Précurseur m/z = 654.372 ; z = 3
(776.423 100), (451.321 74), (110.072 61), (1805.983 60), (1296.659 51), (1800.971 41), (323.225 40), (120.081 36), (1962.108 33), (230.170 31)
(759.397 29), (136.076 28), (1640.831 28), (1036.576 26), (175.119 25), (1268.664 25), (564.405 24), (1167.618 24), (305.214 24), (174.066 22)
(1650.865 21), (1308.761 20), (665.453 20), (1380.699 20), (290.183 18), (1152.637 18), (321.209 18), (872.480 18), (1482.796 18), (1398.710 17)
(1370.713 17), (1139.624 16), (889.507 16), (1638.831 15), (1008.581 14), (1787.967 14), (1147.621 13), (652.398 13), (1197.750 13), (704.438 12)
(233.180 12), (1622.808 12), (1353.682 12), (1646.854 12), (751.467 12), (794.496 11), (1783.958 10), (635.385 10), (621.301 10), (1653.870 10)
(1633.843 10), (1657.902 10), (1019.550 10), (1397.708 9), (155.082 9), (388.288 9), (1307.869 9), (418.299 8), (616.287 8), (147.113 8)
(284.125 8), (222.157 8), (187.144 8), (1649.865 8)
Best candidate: [TMTpro]-AREDIFMETLK[TMTpro]
Confidence: high
Mods: a TMTpro tag on the N-terminus and a TMTpro tag on K11
Elemental formula: C75[13C]14H147N17[15N]4O25S
Explained intensity: 39%
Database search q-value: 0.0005
Species: Homo sapiens
Order not shown by the fragments: A1-D4
Annotated peaks:
(776.423 100) "b4", (451.321 74) "y1", (110.072 61) "?", (1805.983 60) "?", (1296.659 51) "b8", (1800.971 41) "?", (323.225 40) "?", (120.081 36) "F immonium", (1962.108 33) "?", (230.170 31) "?"
(759.397 29) "b4-17", (136.076 28) "?", (1640.831 28) "?", (1036.576 26) "b6", (175.119 25) "?", (1268.664 25) "a8", (564.405 24) "y2", (1167.618 24) "b7", (305.214 24) "intact tag", (174.066 22) "?"
(1650.865 21) "?", (1308.761 20) "?", (665.453 20) "y3", (1380.699 20) "?", (290.183 18) "?", (1152.637 18) "?", (321.209 18) "?", (872.480 18) "b5-17", (1482.796 18) "?", (1398.710 17) "?"
(1370.713 17) "?", (1139.624 16) "a7", (889.507 16) "b5", (1638.831 15) "?", (1008.581 14) "a6", (1787.967 14) "?", (1147.621 13) "?", (652.398 13) "?", (1197.750 13) "?", (704.438 12) "?"
(233.180 12) "?", (1622.808 12) "?", (1353.682 12) "?", (1646.854 12) "?", (751.467 12) "?", (794.496 11) "y4", (1783.958 10) "?", (635.385 10) "?", (621.301 10) "?", (1653.870 10) "?"
(1633.843 10) "?", (1657.902 10) "?", (1019.550 10) "b6-17", (1397.708 9) "b9", (155.082 9) "?", (388.288 9) "?", (1307.869 9) "?", (418.299 8) "?", (616.287 8) "?", (147.113 8) "?"
(284.125 8) "?", (222.157 8) "?", (187.144 8) "?", (1649.865 8) "?"

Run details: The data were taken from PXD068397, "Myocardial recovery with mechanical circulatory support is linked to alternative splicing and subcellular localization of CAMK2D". The sample under study is from Homo sapiens. Protein digestion was performed with trypsin. MS used: Q Exactive HF-X. Note that fragments of known charge are reported as if singly charged.